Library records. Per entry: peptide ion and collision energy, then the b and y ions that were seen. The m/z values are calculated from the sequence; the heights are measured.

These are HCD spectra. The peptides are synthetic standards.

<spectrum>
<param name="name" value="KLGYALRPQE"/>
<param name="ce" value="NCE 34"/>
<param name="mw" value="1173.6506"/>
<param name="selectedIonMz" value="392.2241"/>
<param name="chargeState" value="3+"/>
<peak_list>
<p mz="148.060" intensity="100" annotation="y1+"/>
<p mz="242.186" intensity="14" annotation="b2+"/>
<p mz="267.158" intensity="4" annotation="b5++"/>
<p mz="276.119" intensity="4" annotation="y2+"/>
<p mz="299.208" intensity="23" annotation="b3+"/>
<p mz="373.172" intensity="16" annotation="y3+"/>
<p mz="401.750" intensity="24" annotation="b7++"/>
<p mz="450.277" intensity="6" annotation="b8++"/>
<p mz="462.271" intensity="51" annotation="b4+"/>
<p mz="467.243" intensity="1" annotation="y8++"/>
<p mz="514.306" intensity="9" annotation="b9++"/>
<p mz="529.273" intensity="29" annotation="y4+"/>
<p mz="533.308" intensity="38" annotation="b5+"/>
<p mz="642.357" intensity="23" annotation="y5+"/>
<p mz="646.392" intensity="4" annotation="b6+"/>
<p mz="713.394" intensity="5" annotation="y6+"/>
</peak_list>
</spectrum>

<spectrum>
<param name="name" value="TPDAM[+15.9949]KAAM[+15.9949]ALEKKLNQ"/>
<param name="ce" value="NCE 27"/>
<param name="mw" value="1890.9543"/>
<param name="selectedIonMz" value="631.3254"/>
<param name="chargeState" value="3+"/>
<peak_list>
<p mz="147.076" intensity="100" annotation="y1+"/>
<p mz="199.108" intensity="40" annotation="b2+"/>
<p mz="510.728" intensity="20" annotation="b10++"/>
<p mz="630.393" intensity="20" annotation="y5+"/>
<p mz="759.436" intensity="40" annotation="y6+"/>
<p mz="789.921" intensity="20" annotation="y14++"/>
<p mz="847.434" intensity="80" annotation="y15++"/>
<p mz="873.450" intensity="40" annotation="b16++"/>
</peak_list>
</spectrum>

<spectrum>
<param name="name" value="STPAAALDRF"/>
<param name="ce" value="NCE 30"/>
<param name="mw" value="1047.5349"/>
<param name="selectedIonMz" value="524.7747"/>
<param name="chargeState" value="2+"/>
<peak_list>
<p mz="166.086" intensity="1" annotation="y1+"/>
<p mz="189.087" intensity="8" annotation="b2+"/>
<p mz="311.171" intensity="3" annotation="y5++"/>
<p mz="322.187" intensity="3" annotation="y2+"/>
<p mz="430.735" intensity="100" annotation="y8++"/>
<p mz="437.214" intensity="4" annotation="y3+"/>
<p mz="481.259" intensity="1" annotation="y9++"/>
<p mz="550.298" intensity="7" annotation="y4+"/>
<p mz="621.336" intensity="12" annotation="y5+"/>
<p mz="692.373" intensity="25" annotation="y6+"/>
<p mz="763.410" intensity="13" annotation="y7+"/>
<p mz="860.462" intensity="18" annotation="y8+"/>
</peak_list>
</spectrum>

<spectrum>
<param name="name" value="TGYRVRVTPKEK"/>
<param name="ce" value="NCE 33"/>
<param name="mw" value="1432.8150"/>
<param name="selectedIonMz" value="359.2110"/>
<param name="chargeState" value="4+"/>
<peak_list>
<p mz="147.113" intensity="61" annotation="y1+"/>
<p mz="159.076" intensity="8" annotation="b2+"/>
<p mz="251.155" intensity="11" annotation="y4++"/>
<p mz="276.155" intensity="37" annotation="y2+"/>
<p mz="278.164" intensity="2" annotation="b7+++"/>
<p mz="367.209" intensity="30" annotation="b6++"/>
<p mz="386.896" intensity="12" annotation="b10+++"/>
<p mz="404.250" intensity="22" annotation="y3+"/>
<p mz="416.743" intensity="56" annotation="b7++"/>
<p mz="425.923" intensity="11" annotation="y10+++"/>
<p mz="429.264" intensity="5" annotation="y7++"/>
<p mz="429.910" intensity="8" annotation="b11+++"/>
<p mz="444.930" intensity="100" annotation="y11+++"/>
<p mz="467.267" intensity="52" annotation="b8++"/>
<p mz="478.798" intensity="15" annotation="y8++"/>
<p mz="501.303" intensity="39" annotation="y4+"/>
<p mz="515.793" intensity="12" annotation="b9++"/>
<p mz="579.841" intensity="80" annotation="b10++"/>
<p mz="602.351" intensity="16" annotation="y5+"/>
<p mz="644.362" intensity="4" annotation="b11++"/>
</peak_list>
</spectrum>

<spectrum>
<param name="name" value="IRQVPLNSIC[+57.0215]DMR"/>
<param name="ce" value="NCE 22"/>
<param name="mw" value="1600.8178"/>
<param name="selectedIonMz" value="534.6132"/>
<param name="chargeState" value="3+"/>
<peak_list>
<p mz="175.119" intensity="7" annotation="y1+"/>
<p mz="249.163" intensity="5" annotation="b4++"/>
<p mz="291.112" intensity="7" annotation="y4++"/>
<p mz="297.690" intensity="38" annotation="b5++"/>
<p mz="306.159" intensity="17" annotation="y2+"/>
<p mz="347.654" intensity="7" annotation="y5++"/>
<p mz="354.232" intensity="10" annotation="b6++"/>
<p mz="391.170" intensity="7" annotation="y6++"/>
<p mz="411.253" intensity="19" annotation="b7++"/>
<p mz="421.186" intensity="10" annotation="y3+"/>
<p mz="448.192" intensity="12" annotation="y7++"/>
<p mz="454.769" intensity="29" annotation="b8++"/>
<p mz="497.319" intensity="48" annotation="b4+"/>
<p mz="553.260" intensity="14" annotation="y9++"/>
<p mz="581.217" intensity="100" annotation="y4+"/>
<p mz="694.301" intensity="21" annotation="y5+"/>
<p mz="707.456" intensity="29" annotation="b6+"/>
<p mz="744.874" intensity="5" annotation="y12++"/>
<p mz="781.333" intensity="31" annotation="y6+"/>
<p mz="821.499" intensity="10" annotation="b7+"/>
<p mz="895.376" intensity="21" annotation="y7+"/>
<p mz="908.531" intensity="12" annotation="b8+"/>
</peak_list>
</spectrum>

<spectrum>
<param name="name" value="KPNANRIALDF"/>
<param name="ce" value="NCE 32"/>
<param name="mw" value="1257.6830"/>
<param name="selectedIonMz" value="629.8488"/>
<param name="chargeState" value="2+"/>
<peak_list>
<p mz="166.086" intensity="19" annotation="y1+"/>
<p mz="226.155" intensity="14" annotation="b2+"/>
<p mz="281.113" intensity="15" annotation="y2+"/>
<p mz="341.193" intensity="3" annotation="b6++"/>
<p mz="394.197" intensity="2" annotation="y3+"/>
<p mz="397.735" intensity="3" annotation="b7++"/>
<p mz="411.235" intensity="2" annotation="b4+"/>
<p mz="424.735" intensity="4" annotation="y7++"/>
<p mz="433.254" intensity="13" annotation="b8++"/>
<p mz="489.796" intensity="15" annotation="b9++"/>
<p mz="547.309" intensity="44" annotation="b10++"/>
<p mz="565.801" intensity="26" annotation="y10++"/>
<p mz="681.379" intensity="2" annotation="b6+"/>
<p mz="734.420" intensity="2" annotation="y6+"/>
<p mz="848.462" intensity="15" annotation="y7+"/>
<p mz="865.500" intensity="3" annotation="b8+"/>
<p mz="919.500" intensity="21" annotation="y8+"/>
<p mz="978.584" intensity="4" annotation="b9+"/>
<p mz="1033.542" intensity="43" annotation="y9+"/>
<p mz="1093.611" intensity="4" annotation="b10+"/>
<p mz="1130.595" intensity="100" annotation="y10+"/>
</peak_list>
</spectrum>